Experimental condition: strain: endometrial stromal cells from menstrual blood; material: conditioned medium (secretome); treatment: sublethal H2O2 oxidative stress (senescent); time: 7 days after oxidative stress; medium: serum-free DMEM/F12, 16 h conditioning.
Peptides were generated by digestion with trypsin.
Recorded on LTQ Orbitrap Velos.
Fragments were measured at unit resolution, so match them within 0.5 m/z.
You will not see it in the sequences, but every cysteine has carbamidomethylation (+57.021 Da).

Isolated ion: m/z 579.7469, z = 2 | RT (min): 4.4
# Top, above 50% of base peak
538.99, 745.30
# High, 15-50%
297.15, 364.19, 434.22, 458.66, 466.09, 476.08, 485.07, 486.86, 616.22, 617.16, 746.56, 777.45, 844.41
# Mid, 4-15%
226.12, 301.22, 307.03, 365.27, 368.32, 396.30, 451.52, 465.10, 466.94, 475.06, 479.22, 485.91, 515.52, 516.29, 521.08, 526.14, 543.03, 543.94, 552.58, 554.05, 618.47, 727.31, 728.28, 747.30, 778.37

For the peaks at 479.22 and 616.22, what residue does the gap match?
Gap: 137.00 | Match: histidine (H) | Residue mass: 137.06

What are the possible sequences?
ENAVEHDCGK (confidence 99%)

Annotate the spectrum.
{"b2-H2O": 226.12, "b3-H2O": 297.15, "y3": 364.19, "y3 iso1": 365.27, "b4-H2O": 396.30, "y4": 479.22, "y9^2+": 515.52, "b5-NH3": 526.14, "y5": 616.22, "y6-H2O": 727.31, "y6": 745.30, "y7": 844.41}

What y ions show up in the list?
y3, y4, y5, y6, y7 and y9.

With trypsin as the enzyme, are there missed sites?
Count: 0.

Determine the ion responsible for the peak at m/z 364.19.
m/z 364.19 represents y3, namely the last 3 residues (CGK), charge 1+.

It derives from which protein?
Semaphorin-5A (SEMA5A, Q13591), residues 235 to 244.